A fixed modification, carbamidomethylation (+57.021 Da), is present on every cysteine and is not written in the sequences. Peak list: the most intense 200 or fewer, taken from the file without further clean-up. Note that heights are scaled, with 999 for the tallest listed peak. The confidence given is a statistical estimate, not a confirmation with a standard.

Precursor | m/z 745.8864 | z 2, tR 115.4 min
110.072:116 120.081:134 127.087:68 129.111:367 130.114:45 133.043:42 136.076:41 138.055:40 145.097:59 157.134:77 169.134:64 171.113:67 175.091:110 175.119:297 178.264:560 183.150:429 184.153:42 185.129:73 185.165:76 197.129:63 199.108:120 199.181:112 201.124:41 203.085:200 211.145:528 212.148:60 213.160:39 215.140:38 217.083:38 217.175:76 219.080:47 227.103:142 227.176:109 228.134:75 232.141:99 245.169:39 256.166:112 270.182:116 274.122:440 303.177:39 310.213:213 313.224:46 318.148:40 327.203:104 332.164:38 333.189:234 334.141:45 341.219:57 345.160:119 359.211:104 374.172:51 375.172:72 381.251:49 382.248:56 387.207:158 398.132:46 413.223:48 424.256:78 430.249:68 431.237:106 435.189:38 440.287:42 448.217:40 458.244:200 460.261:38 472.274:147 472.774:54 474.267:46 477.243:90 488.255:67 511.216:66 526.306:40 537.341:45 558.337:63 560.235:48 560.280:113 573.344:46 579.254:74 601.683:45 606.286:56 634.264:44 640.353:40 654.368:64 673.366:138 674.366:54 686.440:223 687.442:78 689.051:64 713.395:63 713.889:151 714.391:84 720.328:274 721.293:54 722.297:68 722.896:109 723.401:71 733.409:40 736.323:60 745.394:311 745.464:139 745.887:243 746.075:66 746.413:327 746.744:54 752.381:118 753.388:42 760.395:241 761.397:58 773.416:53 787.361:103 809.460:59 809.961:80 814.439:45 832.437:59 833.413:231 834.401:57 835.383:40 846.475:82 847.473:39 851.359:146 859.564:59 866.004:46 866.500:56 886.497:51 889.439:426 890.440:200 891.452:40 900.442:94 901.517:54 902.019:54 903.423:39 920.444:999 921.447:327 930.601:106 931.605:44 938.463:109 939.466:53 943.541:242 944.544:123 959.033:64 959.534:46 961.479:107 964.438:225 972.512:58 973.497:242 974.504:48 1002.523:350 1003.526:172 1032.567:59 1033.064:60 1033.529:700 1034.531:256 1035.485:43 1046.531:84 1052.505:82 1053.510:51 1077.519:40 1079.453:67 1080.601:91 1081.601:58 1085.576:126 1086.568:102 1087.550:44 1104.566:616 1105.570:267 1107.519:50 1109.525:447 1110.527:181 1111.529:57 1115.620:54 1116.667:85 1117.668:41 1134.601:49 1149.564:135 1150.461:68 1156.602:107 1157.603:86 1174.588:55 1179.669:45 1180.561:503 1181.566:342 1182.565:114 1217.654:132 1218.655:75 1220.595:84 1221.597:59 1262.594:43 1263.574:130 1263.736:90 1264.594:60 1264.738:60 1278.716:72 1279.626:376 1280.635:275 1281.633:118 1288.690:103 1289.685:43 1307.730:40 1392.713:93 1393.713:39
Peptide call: AMALAISLNESQSR (0.99)
Mods: none | Precursor error: +1.6 ppm | Intensity explained: 26% | Backbone bonds with an ion: 10 of 13 | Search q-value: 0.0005 | Observed mass: 1489.758 Da
Peak assignments: 175.091 (a2); 175.119 (y1); 203.085 (b2); 256.166 (internal ALA); 274.122 (b3); 359.211 (a4); 387.207 (b4); 430.249 (a5); 458.244 (b5); 477.243 (y4); 606.286 (y5); 640.353 (b7-H2O); 720.328 (y6); 745.887 (parent²⁺); 833.413 (y7); 903.423 (y8-NH3); 920.444 (y8); 921.447 (y8 13C); 1033.529 (y9); 1034.531 (y9 13C); 1087.550 (y10-NH3); 1104.566 (y10); 1105.570 (y10 13C); 1217.654 (y11); 1218.655 (y11 13C); 1288.690 (y12); 1289.685 (y12 13C)
Another precursor seems to contribute: IGVAM[Oxidation]IESLEAQGR, charge 2, m/z 745.39; its peaks: 171.113 (b2); 232.141 (y2); 270.182 (b3); 341.219 (b4); 431.237 (y4); 488.255 (b5); 560.280 (y5); 673.366 (y6); 760.395 (y7); 889.439 (y8); 1002.523 (y9); 1149.564 (y10); 1220.595 (y11)

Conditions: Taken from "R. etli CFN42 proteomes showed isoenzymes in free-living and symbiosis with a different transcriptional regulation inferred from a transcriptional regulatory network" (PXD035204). The sample was sourced from Rhizobium etli CFN 42. Recorded for this sample: strain: CFN42; material: free-living cells; setting: free-living culture; time: 6 h growth; medium: minimal medium with ammonium chloride and succinate. Proteins were proteolysed with trypsin. The measurements used LTQ as the mass spectrometer and HCD for fragmentation.